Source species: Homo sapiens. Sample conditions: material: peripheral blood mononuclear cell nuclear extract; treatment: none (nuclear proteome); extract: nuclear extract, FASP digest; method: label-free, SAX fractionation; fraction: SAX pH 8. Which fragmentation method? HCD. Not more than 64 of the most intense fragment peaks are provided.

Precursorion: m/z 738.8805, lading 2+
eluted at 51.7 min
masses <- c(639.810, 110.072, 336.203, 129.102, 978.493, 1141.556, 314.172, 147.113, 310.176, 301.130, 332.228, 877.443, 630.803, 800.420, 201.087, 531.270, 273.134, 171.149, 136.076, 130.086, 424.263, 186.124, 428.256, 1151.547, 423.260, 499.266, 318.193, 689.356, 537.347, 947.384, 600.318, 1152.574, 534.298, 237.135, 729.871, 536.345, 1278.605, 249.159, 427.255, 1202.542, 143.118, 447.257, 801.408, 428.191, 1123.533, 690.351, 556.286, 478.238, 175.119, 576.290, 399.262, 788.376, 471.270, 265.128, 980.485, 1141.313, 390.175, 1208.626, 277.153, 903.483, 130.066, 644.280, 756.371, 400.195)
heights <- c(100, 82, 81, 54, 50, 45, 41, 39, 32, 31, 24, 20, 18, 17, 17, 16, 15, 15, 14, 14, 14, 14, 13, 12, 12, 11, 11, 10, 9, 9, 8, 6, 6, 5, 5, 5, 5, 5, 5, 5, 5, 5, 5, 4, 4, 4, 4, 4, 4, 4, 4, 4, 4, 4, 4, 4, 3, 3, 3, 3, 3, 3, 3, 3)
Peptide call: VVHYTGMLEDGKK
Assignment confidence: 0.99
Formula: C65H105N17O20S; Monoisotopic mass: 1475.7442 Da; Mass error: +1.5 ppm; Cleavages seen: 9 of 12; From protein: Peptidyl-prolyl cis-trans isomerase FKBP1A (FKBP1A, P62942); Position in protein: 24-36; Taxon: Homo sapiens; Neutral mass: 1475.746 Da
Fragment matches:
110.072	H immonium
129.102	y1-H2O
130.086	y1-NH3
136.076	Y immonium
147.113	y1
171.149	a2
186.124	internal GK
237.135	internal VH
273.134	internal HY-CO
301.130	internal HY
318.193	b3-H2O
332.228	y3
336.203	b3
400.195	internal VHY
447.257	y4
471.270	a4
499.266	b4
600.318	b5
630.803	y11-H2O^2+
639.810	y11^2+
729.871	prec-H2O^2+
788.376	b7
877.443	y8
978.493	y9
1141.556	y10
1202.542	b11
1278.605	y11